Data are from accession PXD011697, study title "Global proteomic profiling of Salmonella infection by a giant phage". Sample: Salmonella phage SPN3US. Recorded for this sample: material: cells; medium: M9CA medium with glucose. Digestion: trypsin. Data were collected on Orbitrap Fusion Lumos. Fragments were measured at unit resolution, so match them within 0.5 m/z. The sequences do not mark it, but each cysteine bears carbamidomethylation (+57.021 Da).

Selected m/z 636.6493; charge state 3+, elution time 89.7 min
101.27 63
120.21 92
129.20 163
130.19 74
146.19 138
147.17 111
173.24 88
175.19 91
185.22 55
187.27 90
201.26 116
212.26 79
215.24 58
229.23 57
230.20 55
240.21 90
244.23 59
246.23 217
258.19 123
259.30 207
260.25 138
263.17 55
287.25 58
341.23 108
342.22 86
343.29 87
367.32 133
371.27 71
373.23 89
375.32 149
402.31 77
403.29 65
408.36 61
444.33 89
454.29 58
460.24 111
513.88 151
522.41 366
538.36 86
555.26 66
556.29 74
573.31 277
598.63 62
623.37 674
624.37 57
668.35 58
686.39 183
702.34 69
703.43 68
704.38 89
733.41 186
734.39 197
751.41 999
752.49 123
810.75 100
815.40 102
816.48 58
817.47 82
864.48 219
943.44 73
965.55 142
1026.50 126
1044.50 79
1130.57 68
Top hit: LSDQEIEQTLQTFEAR
Match probability: 99%
Alternative assignments: -
Mods: none
Chemical formula: C81H130N22O31
Monoisotopic mass: 1906.9272 Da
Error: -0.6 ppm
Share of listed intensity explained: 60%
Cleavages seen: 13 of 15
Labelled peaks: Imm-F 120.21 | a2 173.24 | y1 175.19 | b2 201.26 | y2-NH3 229.23 | y2 246.23 | y3 375.32 | b4 444.33 | b9-H2O++ 513.88 | y4 522.41 | y9-H2O++ 538.36 | b5-H2O 555.26 | b5-NH3 556.29 | b5 573.31 | y5 623.37 | y5 13C 624.37 | b6 686.39 | y6-NH3 734.39 | y6 751.41 | y6 13C 752.49 | b7 815.40 | b7 13C 816.48 | y7 864.48 | b8 943.44 | y8 965.55 | b9-H2O 1026.50 | b9 1044.50